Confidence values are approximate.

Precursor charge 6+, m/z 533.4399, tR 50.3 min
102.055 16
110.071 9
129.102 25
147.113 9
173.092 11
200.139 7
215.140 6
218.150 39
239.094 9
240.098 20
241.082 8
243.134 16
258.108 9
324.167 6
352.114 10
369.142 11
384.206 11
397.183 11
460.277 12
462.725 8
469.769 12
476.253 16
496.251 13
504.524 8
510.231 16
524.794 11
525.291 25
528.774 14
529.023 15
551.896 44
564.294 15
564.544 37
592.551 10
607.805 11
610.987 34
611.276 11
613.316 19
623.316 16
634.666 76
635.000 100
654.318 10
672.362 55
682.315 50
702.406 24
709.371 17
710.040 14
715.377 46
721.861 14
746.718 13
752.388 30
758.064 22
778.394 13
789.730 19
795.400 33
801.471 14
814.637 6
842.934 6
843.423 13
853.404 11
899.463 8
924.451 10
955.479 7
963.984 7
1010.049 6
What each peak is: 102.06 [immonium E]; 110.07 [immonium H]; 129.10 [y1-18]; 147.11 [y1]; 173.09 [b2]; 200.14 [y2-18]; 215.14 [internal EI-28]; 218.15 [y2]; 240.10 [internal EQ-18]; 243.13 [internal EI]; 258.11 [internal EQ]; 324.17 [internal SHV]; 397.18 [b4]; 460.28 [y4]; 462.73 [b9^2]; 469.77 [y8^2]; 496.25 [b5]; 524.79 [y9-18^2]; 610.99 [y16^3]; 634.67 [y17^3]; 635.00 [y17^3 M+1]; 654.32 [a7]; 672.36 [y18^3]; 682.32 [b7]; 702.41 [y6]; 715.38 [y19^3]; 758.06 [y20^3]; 795.40 [b8]; 801.47 [y7]; 924.45 [b9]
Peptide call: ATSHVGEIEQELALARDGHDQHVLELEAK (secure, 99%)
PTMs: none; Formula: C136H219N41O48; Monoisotopic mass: 3194.5956 Da; Precursor mass error: +0.0 ppm; Cleavages seen: 16 of 28; Protein's organism: Homo sapiens; Neutral mass: 3194.596 Da

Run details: Species sampled: Homo sapiens. Proteins were digested with trypsin. The instrument used was Orbitrap Fusion Lumos.